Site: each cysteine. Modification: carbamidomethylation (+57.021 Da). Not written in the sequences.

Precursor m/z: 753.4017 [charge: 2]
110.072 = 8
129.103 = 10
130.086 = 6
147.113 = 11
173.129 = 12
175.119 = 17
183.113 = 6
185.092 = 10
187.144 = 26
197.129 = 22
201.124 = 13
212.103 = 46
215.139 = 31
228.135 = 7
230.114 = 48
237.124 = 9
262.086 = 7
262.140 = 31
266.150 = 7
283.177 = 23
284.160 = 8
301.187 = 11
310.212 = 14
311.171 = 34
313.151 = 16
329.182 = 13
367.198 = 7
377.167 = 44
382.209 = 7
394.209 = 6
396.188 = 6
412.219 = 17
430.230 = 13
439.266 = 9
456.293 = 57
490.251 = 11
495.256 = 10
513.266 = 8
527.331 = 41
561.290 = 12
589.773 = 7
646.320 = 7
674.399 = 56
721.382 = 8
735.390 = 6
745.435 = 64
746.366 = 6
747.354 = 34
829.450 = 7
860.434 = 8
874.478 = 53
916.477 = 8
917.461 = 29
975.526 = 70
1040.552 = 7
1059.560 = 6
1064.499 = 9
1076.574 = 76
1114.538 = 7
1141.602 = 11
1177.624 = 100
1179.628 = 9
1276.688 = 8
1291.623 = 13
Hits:
1. GATVTTTEAFAPALR (99%)
Error: +0.2 ppm
Matched intensity: 59%
Cleavages seen: 10 of 14
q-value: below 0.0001
Species: Cupriavidus necator
Order not fixed by the main ion series: G1-T3, P12-L14
Ions assigned:
internal TV-CO 173.13
y1+ 175.12
internal TV-H2O 183.11
internal TV 201.12
b3-H2O+ 212.10
b3+ 230.11
a4+ 301.19
b4-H2O+ 311.17
b4+ 329.18
b5-H2O+ 412.22
b5+ 430.23
y4-NH3+ 439.27
y4+ 456.29
b6-H2O+ 513.27
y5+ 527.33
y6+ 674.40
y7+ 745.44
y8+ 874.48
y9+ 975.53
y10+ 1076.57
y11+ 1177.62
y12+ 1276.69

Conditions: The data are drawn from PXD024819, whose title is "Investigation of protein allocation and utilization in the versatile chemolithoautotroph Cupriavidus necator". Organism: Cupriavidus necator H16. Recorded for this sample: strain: H16 (DSM 428); genome: GCA_000009285.2; material: whole cells; setting: chemostat steady state; medium: minimal medium, ammonium limitation (fructose carbon source); dilution rate: 0.25 per hour. Proteins were digested with trypsin. Data were collected with HCD fragmentation on Q Exactive HF.